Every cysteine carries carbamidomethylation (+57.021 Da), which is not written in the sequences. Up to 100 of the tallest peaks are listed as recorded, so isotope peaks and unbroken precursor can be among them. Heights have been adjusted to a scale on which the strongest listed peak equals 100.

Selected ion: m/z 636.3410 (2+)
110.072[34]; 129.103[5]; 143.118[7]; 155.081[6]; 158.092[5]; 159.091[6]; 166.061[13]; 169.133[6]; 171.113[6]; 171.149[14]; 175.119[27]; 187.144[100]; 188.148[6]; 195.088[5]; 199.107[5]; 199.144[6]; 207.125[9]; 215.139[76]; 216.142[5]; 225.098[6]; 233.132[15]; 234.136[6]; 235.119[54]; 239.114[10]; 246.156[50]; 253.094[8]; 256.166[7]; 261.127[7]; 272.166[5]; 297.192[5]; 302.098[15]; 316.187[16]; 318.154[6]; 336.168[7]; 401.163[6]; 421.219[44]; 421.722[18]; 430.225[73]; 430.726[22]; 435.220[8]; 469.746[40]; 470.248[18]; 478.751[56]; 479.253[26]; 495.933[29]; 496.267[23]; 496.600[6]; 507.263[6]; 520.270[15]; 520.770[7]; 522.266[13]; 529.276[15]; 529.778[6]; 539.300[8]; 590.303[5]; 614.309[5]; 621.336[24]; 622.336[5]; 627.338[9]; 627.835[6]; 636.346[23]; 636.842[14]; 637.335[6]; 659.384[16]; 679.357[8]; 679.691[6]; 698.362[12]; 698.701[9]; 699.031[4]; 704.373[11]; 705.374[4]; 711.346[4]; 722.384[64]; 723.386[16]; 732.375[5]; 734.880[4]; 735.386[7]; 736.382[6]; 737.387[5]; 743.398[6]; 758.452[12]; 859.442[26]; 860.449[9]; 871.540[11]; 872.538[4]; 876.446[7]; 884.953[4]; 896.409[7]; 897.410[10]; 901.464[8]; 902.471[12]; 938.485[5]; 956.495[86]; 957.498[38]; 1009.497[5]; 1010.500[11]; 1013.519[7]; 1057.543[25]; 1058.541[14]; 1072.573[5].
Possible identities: {"TITPHTVFEAR": "near certain, 99%"}
Modifications: none | Elemental formula: C57H90N16O17 | Calculated mass: 1270.6670 Da | Error: +0.4 ppm | Bonds covered: 8 of 10 | Protein match: Elongation factor Tu (tuf, Q0RRS3) | Residues: 301-311 | Organism: Frankia alni | Neutral mass: 1270.667 Da | Residues the ladder does not order: T1-I2, F8-E9
Peak assignments: 110.072 [H immonium], 158.092 [y_1-NH3], 171.113 [int(TP-CO)], 175.119 [y_1], 187.144 [a_2], 188.148 [a_2 isotope], 199.107 [int(TP)], 207.125 [int(PH-CO)], 215.139 [b_2], 216.142 [b_2 isotope], 235.119 [int(PH)], 239.114 [int(HT)], 246.156 [y_2], 316.187 [b_3], 318.154 [int(TPH-H2O)], 336.168 [int(TPH)], 421.219 [y_7-H2O++], 421.722 [y_7-H2O++ isotope], 430.225 [y_7++], 430.726 [y_7++ isotope], 469.746 [y_8-H2O++], 470.248 [y_8-H2O++ isotope], 478.751 [y_8++], 479.253 [y_8++ isotope], 520.270 [y_9-H2O++], 520.770 [y_9-H2O++ isotope], 522.266 [y_4], 529.276 [y_9++], 529.778 [y_9++ isotope], 621.336 [y_5], 622.336 [y_5 isotope], 627.338 [prec-H2O++], 627.835 [prec-H2O++ isotope], 704.373 [y_6-H2O], 705.374 [y_6-H2O isotope], 711.346 [int(PHTVFE)], 722.384 [y_6], 723.386 [y_6 isotope], 859.442 [y_7], 860.449 [y_7 isotope], 938.485 [y_8-H2O], 956.495 [y_8], 957.498 [y_8 isotope], 1057.543 [y_9], 1058.541 [y_9 isotope]

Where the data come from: Sample: Frankia alni ACN14a. Experimental condition: strain: ACN14a. Protein cleavage by trypsin. Instrument for these spectra: Q Exactive.